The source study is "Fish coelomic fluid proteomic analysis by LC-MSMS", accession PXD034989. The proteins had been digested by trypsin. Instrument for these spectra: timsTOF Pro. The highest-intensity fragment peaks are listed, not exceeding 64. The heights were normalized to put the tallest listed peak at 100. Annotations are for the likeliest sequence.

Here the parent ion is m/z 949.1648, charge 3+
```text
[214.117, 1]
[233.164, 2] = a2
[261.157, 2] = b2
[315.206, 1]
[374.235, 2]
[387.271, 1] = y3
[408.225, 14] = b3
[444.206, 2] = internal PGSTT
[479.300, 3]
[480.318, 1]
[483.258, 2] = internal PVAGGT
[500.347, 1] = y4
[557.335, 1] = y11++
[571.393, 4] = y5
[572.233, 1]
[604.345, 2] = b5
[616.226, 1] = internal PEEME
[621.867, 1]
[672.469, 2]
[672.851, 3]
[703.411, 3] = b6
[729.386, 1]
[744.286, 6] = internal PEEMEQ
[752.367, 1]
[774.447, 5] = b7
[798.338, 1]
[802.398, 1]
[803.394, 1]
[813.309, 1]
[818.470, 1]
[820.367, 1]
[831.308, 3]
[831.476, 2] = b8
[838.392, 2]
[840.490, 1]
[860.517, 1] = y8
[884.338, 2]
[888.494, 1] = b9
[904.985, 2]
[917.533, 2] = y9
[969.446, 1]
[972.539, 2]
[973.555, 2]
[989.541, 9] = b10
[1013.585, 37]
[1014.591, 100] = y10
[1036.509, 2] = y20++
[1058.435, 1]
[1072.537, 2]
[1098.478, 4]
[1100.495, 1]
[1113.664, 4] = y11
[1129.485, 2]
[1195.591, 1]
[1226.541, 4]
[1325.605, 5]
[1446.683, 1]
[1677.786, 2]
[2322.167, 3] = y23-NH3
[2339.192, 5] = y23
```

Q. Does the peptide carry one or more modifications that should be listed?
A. None to report.

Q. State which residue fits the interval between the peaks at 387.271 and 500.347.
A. Between the peaks lies a gap of 113.076, matching leucine or isoleucine (L/I), for which the residue mass is 113.084.

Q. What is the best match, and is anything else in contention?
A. IFFVPVAGGTPEEMEQVPGSTTAIVLR (0.99)